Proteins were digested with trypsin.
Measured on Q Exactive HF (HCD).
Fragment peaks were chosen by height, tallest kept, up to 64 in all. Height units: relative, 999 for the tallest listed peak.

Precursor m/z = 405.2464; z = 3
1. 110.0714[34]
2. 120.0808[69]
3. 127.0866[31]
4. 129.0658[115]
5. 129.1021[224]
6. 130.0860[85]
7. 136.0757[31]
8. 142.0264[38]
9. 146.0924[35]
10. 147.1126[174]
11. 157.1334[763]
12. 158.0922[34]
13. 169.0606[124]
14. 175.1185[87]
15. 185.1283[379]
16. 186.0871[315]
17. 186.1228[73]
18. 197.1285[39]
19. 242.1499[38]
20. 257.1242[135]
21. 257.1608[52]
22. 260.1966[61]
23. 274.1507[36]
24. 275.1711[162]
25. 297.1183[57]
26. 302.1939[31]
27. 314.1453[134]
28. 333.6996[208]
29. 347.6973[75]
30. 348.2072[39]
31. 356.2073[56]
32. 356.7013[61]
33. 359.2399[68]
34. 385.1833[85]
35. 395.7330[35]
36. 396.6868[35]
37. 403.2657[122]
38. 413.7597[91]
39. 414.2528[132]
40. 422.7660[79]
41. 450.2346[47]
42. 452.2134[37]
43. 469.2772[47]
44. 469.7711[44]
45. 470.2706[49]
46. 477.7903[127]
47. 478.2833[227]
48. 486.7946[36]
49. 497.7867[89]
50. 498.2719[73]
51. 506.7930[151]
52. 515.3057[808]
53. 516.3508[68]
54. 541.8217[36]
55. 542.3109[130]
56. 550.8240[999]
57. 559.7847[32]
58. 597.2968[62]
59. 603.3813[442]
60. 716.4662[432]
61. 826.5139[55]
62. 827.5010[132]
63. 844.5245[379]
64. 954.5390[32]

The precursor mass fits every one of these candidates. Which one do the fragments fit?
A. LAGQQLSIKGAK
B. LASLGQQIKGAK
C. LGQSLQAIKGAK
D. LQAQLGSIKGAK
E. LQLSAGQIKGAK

Result: A, LAGQQLSIKGAK.

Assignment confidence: 0.99
Peak identities: 550.8240 y11 2+; 515.3057 y10 2+; 157.1334 a2; 603.3813 y6; 716.4662 y7; 844.5245 y8; 185.1283 b2; 186.0871 int(GQ); 478.2833 y9-NH3 2+; 129.1021 y1-H2O; 147.1126 y1; 275.1711 y3; 506.7930 y10-NH3 2+; 257.1242 int(QQ); 314.1453 int(GQQ); 414.2528 y8-NH3 2+; 827.5010 y8-NH3; 542.3109 y11-NH3 2+; 477.7903 y9-H2O 2+; 403.2657 y4; 129.0658 int(AG); 413.7597 y8-H2O 2+; 385.1833 int(AGQQ); 130.0860 y1-NH3; 422.7660 y8 2+; 186.1228 int(KG); 498.2719 b5; 516.3508 y5; 826.5139 y8-H2O; 257.1608 y3-H2O; 470.2706 a5; 242.1499 b3; 541.8217 y11-H2O 2+; 486.7946 y9 2+; 158.0922 int(GQ-CO); 302.1939 y6 2+